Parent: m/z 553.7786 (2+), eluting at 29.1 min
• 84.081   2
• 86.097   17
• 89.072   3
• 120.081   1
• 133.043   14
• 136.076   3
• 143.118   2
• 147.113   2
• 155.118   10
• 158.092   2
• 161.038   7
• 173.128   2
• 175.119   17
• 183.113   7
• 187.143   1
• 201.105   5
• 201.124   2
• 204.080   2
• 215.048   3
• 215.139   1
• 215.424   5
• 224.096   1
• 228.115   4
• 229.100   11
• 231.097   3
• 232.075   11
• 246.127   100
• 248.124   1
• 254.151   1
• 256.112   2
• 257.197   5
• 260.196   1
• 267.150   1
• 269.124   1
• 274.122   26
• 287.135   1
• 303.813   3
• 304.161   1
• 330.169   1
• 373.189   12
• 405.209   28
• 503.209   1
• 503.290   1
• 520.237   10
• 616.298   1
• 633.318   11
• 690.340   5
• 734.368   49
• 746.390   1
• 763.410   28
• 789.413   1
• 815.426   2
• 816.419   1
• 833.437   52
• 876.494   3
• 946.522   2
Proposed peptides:
* C[Carbamidomethyl]LVTLDTQ[Deamidated]R [99%]
Mods: carbamidomethylation on C1 and deamidation on Q8
Explained intensity: 74%
Cleavages seen: 8 of 8
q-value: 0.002
Observed mass: 1105.543 Da
Residues whose order the peaks leave open: none
Fragment annotation:
* 86.097 = immonium L/I
* 133.043 = a1
* 158.092 = y1-NH3
* 173.128 = VT-CO internal
* 175.119 = y1
* 183.113 = VT-H2O internal
* 187.143 = TL-CO internal
* 201.124 = VT internal
* 215.139 = TL internal
* 231.097 = TQ[Deamidated] internal
* 246.127 = a2
* 256.112 = b2-H2O
* 274.122 = b2
* 287.135 = y2-NH3
* 304.161 = y2
* 330.169 = TLD internal
* 373.189 = b3
* 405.209 = y3
* 503.209 = y4-NH3
* 520.237 = y4
* 616.298 = y5-NH3
* 633.318 = y5
* 734.368 = y6
* 815.426 = y7-H2O
* 833.437 = y7
* 946.522 = y8

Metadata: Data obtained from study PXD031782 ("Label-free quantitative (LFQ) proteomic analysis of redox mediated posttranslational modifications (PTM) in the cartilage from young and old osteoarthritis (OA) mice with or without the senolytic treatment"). Source species: Mus musculus. Recorded for this sample: strain: C57BL/6; material: knee joint cartilage; health: osteoarthritis (anterior cruciate ligament transection). The peptides come from proteins digested with trypsin. Measured on Q Exactive HF.